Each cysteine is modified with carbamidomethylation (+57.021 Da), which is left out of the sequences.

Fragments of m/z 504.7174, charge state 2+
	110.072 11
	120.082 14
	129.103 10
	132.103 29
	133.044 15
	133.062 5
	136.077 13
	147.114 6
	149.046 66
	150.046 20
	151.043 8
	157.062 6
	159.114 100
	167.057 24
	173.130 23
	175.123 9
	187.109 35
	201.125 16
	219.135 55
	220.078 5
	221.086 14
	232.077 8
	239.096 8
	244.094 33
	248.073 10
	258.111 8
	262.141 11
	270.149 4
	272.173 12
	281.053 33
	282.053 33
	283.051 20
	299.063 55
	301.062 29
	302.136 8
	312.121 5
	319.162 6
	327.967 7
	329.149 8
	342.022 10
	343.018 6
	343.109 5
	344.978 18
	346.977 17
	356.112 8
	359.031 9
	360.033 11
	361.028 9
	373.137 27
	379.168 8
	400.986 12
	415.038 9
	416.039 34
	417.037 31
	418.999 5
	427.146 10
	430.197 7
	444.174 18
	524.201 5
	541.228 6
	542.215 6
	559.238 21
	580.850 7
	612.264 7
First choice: SVDQEACSL, almost certain, 99%
Modifications: only the fixed ones; Chemical formula: C39H65N11O18S; Calculated monoisotopic mass: 1007.4230 Da; Precursor mass error: -2.7 ppm; Organism: Homo sapiens; Measured neutral mass: 1007.420 Da
Assignments: 159.114 -> a2, 219.135 -> y2, 187.109 -> b2, 132.103 -> y1, 373.137 -> internal DQE, 559.238 -> b5, 444.174 -> internal DQEA, 201.125 -> y2-H2O, 133.044 -> imm C(cam), 302.136 -> b3, 379.168 -> y3, 329.149 -> internal QEA, 430.197 -> b4, 612.264 -> b6-H2O, 542.215 -> b5-NH3, 541.228 -> b5-H2O

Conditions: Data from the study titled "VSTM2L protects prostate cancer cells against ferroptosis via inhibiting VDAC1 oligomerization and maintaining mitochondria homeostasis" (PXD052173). Sample species: Homo sapiens. Anti-Flag immunoprecipitation with protein A/G agarose from LNCaP lysates, SDS-PAGE, Coomassie staining, excision of differential bands, in-gel digestion; LC-MS/MS on Q Exactive HF. The sample: strain: LNCaP; material: cells; health: prostate cancer; genotype: overexpression of Flag-VDAC1; treatment: anti-Flag pull-down of VDAC1; extract: anti-Flag immunoprecipitate, gel bands. The protease used was trypsin. Acquisition details: instrument Q Exactive HF, fragmentation HCD.